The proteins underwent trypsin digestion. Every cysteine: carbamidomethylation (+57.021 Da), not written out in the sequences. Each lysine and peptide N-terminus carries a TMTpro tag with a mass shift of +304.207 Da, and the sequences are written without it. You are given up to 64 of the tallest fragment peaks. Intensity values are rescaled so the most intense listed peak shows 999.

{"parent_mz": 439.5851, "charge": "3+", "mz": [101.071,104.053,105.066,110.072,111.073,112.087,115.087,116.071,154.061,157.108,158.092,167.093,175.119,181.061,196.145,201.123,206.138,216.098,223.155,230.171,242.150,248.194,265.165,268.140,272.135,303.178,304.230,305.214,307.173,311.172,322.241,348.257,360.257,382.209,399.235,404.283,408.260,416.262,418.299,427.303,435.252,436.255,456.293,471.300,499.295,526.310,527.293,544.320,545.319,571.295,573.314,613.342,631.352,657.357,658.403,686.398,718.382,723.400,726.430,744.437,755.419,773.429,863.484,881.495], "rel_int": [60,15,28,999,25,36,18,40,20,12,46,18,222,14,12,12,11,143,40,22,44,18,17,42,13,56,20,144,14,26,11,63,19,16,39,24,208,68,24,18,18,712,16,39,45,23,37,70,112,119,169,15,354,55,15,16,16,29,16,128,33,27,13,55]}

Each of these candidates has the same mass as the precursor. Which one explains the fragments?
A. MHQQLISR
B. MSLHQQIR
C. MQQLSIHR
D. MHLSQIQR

Choice D, MHLSQIQR.

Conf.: very high
What each peak is: {"101.07": "Q immonium", "104.05": "M immonium", "110.07": "H immonium", "111.07": "H immonium 13C", "112.09": "R-NH3 immonium", "157.11": "y(1)-H2O", "158.09": "y(1)-NH3", "175.12": "y(1)", "201.12": "int LS", "216.10": "int SQ", "242.15": "int QI", "303.18": "y(2)", "305.21": "whole tag", "307.17": "y(5)-H2O^2", "399.24": "y(3)-NH3", "408.26": "a(1)", "416.26": "y(3)", "436.26": "b(1)", "526.31": "y(4)-H2O", "527.29": "y(4)-NH3", "544.32": "y(4)", "545.32": "a(2)", "573.31": "b(2)", "613.34": "y(5)-H2O", "631.35": "y(5)", "658.40": "a(3)", "686.40": "b(3)", "726.43": "y(6)-H2O", "744.44": "y(6)", "755.42": "b(4)-H2O", "773.43": "b(4)", "863.48": "y(7)-H2O", "881.50": "y(7)"}